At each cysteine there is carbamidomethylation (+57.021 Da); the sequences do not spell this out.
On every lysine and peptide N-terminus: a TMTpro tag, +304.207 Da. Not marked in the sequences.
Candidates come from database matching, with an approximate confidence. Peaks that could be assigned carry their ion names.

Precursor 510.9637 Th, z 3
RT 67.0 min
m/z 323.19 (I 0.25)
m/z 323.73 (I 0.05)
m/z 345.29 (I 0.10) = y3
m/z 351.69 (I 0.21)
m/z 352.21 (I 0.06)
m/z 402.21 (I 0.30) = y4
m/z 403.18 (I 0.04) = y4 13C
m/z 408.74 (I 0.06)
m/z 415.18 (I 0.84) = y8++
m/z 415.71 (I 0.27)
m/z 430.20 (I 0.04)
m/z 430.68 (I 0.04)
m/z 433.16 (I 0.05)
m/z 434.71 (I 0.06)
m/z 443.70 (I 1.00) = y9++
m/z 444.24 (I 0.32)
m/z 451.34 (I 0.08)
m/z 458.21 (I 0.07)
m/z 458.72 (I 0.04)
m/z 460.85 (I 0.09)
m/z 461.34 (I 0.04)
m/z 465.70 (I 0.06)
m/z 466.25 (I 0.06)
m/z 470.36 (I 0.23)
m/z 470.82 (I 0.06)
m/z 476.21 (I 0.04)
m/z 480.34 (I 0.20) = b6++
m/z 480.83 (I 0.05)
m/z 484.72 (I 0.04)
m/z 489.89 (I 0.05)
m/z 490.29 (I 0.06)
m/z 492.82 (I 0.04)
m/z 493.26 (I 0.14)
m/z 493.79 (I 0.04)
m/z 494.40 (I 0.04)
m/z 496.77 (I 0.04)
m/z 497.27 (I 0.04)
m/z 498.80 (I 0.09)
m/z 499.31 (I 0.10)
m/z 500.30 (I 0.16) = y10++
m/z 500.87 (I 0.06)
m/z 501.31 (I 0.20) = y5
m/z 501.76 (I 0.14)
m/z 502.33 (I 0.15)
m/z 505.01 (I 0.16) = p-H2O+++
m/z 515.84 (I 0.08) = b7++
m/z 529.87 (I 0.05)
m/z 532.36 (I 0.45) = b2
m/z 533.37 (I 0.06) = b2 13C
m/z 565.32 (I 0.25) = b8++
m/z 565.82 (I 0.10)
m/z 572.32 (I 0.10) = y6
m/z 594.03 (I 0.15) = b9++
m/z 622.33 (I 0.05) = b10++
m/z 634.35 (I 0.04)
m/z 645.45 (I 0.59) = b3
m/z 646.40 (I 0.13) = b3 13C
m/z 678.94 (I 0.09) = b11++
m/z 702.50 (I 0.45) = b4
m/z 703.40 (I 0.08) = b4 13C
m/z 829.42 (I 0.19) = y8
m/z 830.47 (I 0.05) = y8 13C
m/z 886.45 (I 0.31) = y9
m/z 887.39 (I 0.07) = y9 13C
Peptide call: QVLGPCAVGGLR
Assignment confidence: high
Molecular formula: C60[13C]7H116N18[15N]2O18S
Monoisotopic mass: 1529.8673 Da
Matched intensity: 64%
Backbone bonds with an ion: 9 of 11
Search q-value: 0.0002
Source protein: Purine nucleoside phosphorylase (KY5_3389, A0A291QA84)
Organism: Streptomyces formicae
Measured neutral mass: 1529.869 Da
Residues the ladder does not order: Q1-V2, P5-C6

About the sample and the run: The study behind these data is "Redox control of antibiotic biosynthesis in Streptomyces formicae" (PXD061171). Derived from Streptomyces formicae. Sample conditions: material: whole-cell biomass; medium: SFM agar; time: 5 days growth. The enzyme used for digestion was trypsin. MS2 spectra: CID, acquired on Orbitrap Eclipse. MS2 resolution: low (0.5 m/z tolerance).